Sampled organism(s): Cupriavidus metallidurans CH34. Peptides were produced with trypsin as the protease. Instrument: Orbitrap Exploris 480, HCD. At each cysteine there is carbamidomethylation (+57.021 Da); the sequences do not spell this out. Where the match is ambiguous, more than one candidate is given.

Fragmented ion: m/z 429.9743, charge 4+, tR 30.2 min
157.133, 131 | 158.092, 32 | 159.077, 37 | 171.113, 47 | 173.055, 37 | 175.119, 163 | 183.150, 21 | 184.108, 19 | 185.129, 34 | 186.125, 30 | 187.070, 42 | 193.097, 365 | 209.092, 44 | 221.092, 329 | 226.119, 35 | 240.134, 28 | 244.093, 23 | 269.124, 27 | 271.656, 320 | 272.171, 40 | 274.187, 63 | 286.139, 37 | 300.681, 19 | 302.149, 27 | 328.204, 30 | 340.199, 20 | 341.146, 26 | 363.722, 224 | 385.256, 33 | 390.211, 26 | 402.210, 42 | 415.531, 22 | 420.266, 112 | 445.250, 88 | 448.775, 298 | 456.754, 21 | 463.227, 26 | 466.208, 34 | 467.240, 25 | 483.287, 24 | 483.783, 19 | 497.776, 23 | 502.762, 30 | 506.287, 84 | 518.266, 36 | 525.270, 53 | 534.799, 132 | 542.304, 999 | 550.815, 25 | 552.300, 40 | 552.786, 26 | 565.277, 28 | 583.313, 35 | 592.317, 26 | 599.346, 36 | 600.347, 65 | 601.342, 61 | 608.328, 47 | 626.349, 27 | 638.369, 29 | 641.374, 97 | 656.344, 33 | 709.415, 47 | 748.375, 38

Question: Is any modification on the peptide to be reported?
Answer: Yes. The peptide carries the following: deamidation on N8.

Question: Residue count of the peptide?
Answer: The peptide is 16 residues long.

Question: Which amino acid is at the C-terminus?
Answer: Arginine, R.

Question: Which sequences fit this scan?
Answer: {"NKYGADGN[Deamidated]GLANRPIR": 0.99}

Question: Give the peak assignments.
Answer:
175.119,y1
385.256,y3
328.204,y5++
363.722,y6++
420.266,y7++
448.775,y8++
506.287,y9++
534.799,y10++
592.317,y11++
656.344,y13++
463.227,b4
158.092,y1-NH3
638.369,y5-NH3
709.415,y6-NH3
497.776,y9-NH3++
583.313,y11-H2O++
226.119,b2-NH3
244.093,internal-GAD
286.139,internal-N[Deamidated]GL

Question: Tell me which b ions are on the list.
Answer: b4.

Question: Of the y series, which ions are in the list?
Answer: y1, y3, y5, y6, y7, y8, y9, y10, y11 and y13.